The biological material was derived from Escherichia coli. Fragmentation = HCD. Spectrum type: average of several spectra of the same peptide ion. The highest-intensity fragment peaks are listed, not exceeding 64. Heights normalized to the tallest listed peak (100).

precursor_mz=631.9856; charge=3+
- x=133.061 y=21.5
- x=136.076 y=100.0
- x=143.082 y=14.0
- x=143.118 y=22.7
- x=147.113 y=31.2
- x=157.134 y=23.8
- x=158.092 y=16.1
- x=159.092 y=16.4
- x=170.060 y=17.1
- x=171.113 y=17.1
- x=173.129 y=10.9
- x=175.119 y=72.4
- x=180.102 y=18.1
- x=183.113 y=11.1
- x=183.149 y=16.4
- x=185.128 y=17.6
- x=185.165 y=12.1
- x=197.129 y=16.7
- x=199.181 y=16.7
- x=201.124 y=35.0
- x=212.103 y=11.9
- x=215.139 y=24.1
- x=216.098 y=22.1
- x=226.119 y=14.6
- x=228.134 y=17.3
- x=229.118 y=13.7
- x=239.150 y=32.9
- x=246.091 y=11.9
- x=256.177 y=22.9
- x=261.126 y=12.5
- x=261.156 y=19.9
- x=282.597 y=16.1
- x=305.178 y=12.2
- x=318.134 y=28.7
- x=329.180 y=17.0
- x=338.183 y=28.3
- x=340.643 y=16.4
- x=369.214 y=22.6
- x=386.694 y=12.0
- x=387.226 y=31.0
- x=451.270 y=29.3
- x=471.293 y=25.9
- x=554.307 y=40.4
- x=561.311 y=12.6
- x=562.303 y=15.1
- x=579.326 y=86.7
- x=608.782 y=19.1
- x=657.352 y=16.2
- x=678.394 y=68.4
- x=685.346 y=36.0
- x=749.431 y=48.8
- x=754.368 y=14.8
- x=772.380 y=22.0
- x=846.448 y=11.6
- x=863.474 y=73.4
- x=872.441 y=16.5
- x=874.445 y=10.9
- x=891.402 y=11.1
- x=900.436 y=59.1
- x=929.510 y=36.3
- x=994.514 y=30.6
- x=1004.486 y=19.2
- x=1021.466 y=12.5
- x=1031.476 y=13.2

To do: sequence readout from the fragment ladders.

Precursor record: m/z 631.9856 | charge 3+ | neutral mass 1892.935 Da.

Beginning at water plus a proton (19.018), read the y ions from the C-terminus:
y1 175.119: +156.101 = R
y2 338.183: +163.064 = Y
y3 451.270: +113.087 = L/I
y4 579.326: +128.056 = Q
y5 678.394: +99.068 = V
y6 749.431: +71.037 = A
y7 863.474: +114.043 = N
y8 994.514: +131.040 = M
Gap between the last y ion and the whole peptide (MH+): 899.43 = residues not identified by this step

b ladder, starting at 1.007 for a proton, read from the N-terminus:
b2 256.177: +255.170 = possibly R + V (order not shown)
b(n) 554.307: +298.130 = residues not identified by this step
b(n) 685.346: +131.039 = M
b(n) 772.380: +87.034 = S
b(n) 900.436: +128.056 = Q
b(n) 1031.476: +131.040 = M

Sequence with mass gaps: <255.170><298.130>MSQMNAVQLYR. L is written for L/I.

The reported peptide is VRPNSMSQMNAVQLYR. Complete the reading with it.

255.170 Da is VR, whose residues add up to 255.170.
298.130 Da is PNS, whose residues add up to 298.128.
The peptide's calculated mass is 1892.935 Da.

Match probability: 0.99
Ion assignments: 136.08 = Imm-Y, 143.12 = internal-AV-28, 158.09 = y1-17, 171.11 = internal-AV, 175.12 = y1, 212.10 = internal-PN, 216.10 = internal-SQ, 228.13 = internal-VQ, 239.15 = b2-17, 246.09 = internal-MN, 256.18 = b2, 338.18 = y2, 386.69 = b7(2+), 451.27 = y3, 554.31 = b5, 561.31 = y4-18, 562.30 = y4-17, 579.33 = y4, 608.78 = b11(2+), 657.35 = a6, 678.39 = y5, 685.35 = b6, 749.43 = y6, 754.37 = b7-18, 772.38 = b7, 846.45 = y7-17, 863.47 = y7, 872.44 = a8, 900.44 = b8, 994.51 = y8, 1031.48 = b9